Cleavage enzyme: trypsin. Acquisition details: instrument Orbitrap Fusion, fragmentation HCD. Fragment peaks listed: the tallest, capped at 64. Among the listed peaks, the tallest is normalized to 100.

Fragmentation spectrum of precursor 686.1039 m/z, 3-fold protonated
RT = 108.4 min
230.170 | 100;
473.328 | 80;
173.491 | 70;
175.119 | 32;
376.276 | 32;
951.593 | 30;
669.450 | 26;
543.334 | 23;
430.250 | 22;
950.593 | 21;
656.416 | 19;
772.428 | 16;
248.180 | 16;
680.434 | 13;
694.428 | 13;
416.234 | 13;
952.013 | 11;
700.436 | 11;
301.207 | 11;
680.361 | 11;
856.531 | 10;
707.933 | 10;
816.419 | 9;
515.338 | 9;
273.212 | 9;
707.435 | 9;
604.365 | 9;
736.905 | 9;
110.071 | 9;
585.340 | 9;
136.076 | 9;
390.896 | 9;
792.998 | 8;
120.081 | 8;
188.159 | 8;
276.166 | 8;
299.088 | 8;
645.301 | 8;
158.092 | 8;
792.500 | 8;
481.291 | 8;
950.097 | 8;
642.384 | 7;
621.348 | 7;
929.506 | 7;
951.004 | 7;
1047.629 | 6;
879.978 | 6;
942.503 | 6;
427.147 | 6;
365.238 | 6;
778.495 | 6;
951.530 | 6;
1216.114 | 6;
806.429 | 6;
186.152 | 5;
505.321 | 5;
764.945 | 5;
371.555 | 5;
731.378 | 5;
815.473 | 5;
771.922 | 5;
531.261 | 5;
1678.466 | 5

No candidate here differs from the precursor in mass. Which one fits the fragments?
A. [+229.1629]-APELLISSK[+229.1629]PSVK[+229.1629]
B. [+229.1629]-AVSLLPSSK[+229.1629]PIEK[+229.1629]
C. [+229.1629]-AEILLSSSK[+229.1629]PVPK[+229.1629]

[+229.1629]-AEILLSSSK[+229.1629]PVPK[+229.1629], choice C. Counting the matched b and y ions gives 2 for A, 3 for B and 9 for C.

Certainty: 99%
Matched peaks: [(376.276, "y(1)"), (473.328, "y(2)"), (669.450, "y(4)"), (301.207, "b(1)"), (430.250, "b(2)"), (543.334, "b(3)"), (656.416, "b(4)"), (856.531, "b(6)"), (694.428, "b(9)²⁺"), (273.212, "a(1)"), (515.338, "a(3)"), (680.434, "prec-NH3³⁺"), (230.170, "whole tag")]